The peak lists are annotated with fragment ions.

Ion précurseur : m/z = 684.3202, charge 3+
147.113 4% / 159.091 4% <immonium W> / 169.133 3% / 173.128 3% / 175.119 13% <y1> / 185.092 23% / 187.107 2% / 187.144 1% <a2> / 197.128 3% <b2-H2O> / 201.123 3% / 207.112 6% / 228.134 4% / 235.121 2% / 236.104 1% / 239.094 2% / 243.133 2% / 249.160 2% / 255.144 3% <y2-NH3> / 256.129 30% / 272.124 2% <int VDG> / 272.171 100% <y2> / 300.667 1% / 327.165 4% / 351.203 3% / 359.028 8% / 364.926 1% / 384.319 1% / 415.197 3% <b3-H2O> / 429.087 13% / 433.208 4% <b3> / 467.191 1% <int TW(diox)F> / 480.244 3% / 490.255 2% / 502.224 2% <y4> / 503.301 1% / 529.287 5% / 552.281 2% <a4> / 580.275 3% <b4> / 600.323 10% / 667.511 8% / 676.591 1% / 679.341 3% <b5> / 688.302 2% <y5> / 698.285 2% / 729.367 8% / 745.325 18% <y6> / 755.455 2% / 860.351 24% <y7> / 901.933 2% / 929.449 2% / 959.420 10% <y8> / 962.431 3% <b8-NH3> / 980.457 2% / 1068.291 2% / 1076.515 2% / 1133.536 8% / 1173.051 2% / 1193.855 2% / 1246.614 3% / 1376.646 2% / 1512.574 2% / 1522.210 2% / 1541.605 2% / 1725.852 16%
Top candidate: LTW(diox)FVNEGLVDGWDDPR (confidence 90%)
Elemental formula: C93H131N23O30
Calculated mass: 2049.9432 Da
Mass error: -2.2 ppm
Bonds covered: 10 of 16
From protein: Bifunctional glutamate/proline--tRNA ligase (Eprs1, Q8CGC7)
Position in protein: 438-454
Species: Mus musculus
Neutral mass: 2049.939 Da

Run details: The sample material stems from Mus musculus. Sample details: material: RNA pull-down eluate from differentiated neuronal cell lysate; extract: desthiobiotinylated RNA affinity purification. Proteolysis: trypsin. Measured on Q Exactive HF. The software merged each recognised isotope cluster into one peak at charge 1.